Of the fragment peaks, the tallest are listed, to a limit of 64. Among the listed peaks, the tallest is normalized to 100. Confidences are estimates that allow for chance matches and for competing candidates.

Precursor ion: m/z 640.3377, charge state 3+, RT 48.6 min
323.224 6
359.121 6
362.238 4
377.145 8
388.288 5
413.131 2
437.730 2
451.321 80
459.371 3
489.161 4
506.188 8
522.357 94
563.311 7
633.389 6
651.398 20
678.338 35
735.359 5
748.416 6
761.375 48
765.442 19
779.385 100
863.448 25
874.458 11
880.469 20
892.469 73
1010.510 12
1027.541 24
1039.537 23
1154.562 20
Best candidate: (tmtpro)-GSNDTIFDNEAK(tmtpro)
How sure: firm
Modifications: a TMTpro tag on the N-terminus and a TMTpro tag on K12
Elemental formula: C70[13C]14H133N17[15N]4O29
Mass error: -0.9 ppm
Species: Homo sapiens
Neutral mass: 1917.991 Da
Stretches of unproven order: S2-N3
What each peak is:
* 359.121 = internal DNE
* 362.238 = b1
* 377.145 = internal FDN
* 451.321 = y1
* 506.188 = internal FDNE
* 522.357 = y2
* 563.311 = b3
* 633.389 = y3-H2O
* 651.398 = y3
* 678.338 = b4
* 748.416 = y4-NH3
* 761.375 = b5-H2O
* 765.442 = y4
* 779.385 = b5
* 863.448 = y5-NH3
* 874.458 = b6-H2O
* 880.469 = y5
* 892.469 = b6
* 1010.510 = y6-NH3
* 1027.541 = y6
* 1039.537 = b7
* 1154.562 = b8

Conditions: Biological source: Homo sapiens. The study asks how cancer-associated fibroblasts make EML4-ALK-driven non-small cell lung cancer cells resistant to ALK kinase inhibitors. Cell-type-specific labelling with amino acid precursors (CTAP) was combined with TMTpro 16-plex expression proteomics to compare cancer cells in monoculture and in coculture with fibroblasts, treated with vehicle (DMSO) or an ALK inhibitor, with 4 replicates each. All runs here are high-pH fractions of one multiplexed pool. The sample: run type: fraction series; extract: whole proteome (no phospho-enrichment); tmt channels: vehicle (DMSO) or ALK inhibitor (AL1), monoculture or coculture with fibroblasts, 4 replicates each; fraction: 09. The digest was prepared with trypsin. MS instrument: Q Exactive.